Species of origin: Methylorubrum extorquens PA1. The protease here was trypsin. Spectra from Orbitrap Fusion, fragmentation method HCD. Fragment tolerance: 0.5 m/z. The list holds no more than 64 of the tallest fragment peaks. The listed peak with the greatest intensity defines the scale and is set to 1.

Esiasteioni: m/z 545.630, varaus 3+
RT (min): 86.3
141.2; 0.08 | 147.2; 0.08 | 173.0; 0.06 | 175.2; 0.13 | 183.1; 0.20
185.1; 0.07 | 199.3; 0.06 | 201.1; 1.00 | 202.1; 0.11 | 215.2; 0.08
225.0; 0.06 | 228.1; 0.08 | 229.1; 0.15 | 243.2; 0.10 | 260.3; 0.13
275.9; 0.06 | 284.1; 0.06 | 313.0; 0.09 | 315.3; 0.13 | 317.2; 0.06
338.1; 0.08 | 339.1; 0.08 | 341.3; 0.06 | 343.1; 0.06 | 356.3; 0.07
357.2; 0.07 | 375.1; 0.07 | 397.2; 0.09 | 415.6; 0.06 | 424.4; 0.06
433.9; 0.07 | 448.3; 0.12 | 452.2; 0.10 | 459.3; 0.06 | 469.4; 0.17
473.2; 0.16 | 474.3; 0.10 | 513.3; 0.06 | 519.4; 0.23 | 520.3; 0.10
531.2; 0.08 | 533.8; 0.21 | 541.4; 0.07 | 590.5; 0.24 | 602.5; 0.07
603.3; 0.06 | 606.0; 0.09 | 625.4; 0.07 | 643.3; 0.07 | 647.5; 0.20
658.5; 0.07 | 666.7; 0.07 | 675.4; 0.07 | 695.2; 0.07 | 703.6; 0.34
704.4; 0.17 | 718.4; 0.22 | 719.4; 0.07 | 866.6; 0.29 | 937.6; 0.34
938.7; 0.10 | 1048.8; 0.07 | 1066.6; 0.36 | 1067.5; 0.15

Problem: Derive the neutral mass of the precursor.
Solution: 1633.868 Da, where the mass equals 3 times (m/z − 1.00728).

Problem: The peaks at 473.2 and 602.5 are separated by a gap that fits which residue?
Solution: Gap of 129.3 observed, consistent with residue mass 129.0 for glutamate (E).

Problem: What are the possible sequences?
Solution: DLGGLIEAYTEVAKR (confidence 0.99)

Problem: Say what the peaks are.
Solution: 175.2 (y1), 201.1 (a2), 229.1 (b2), 315.3 (a4), 433.9 (y7^2), 469.4 (y8^2), 473.2 (y4), 533.8 (y9^2), 541.4 (a6), 590.5 (y10^2), 602.5 (y5), 675.4 (y12^2), 703.6 (y6), 704.4 (y6 M+1), 866.6 (y7), 937.6 (y8), 938.7 (y8 M+1), 1066.6 (y9), 1067.5 (y9 M+1)

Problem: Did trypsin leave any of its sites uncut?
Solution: Uncut after K14; total 1.

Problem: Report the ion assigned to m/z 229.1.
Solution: The ion b2 accounts for m/z 229.1: the first 2 residues (DL), charge 1+.

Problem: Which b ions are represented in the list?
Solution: b2.

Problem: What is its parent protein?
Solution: Phosphoribosylaminoimidazole-succinocarboxamide synthase (purC, B7L1X6), residues 231 to 245.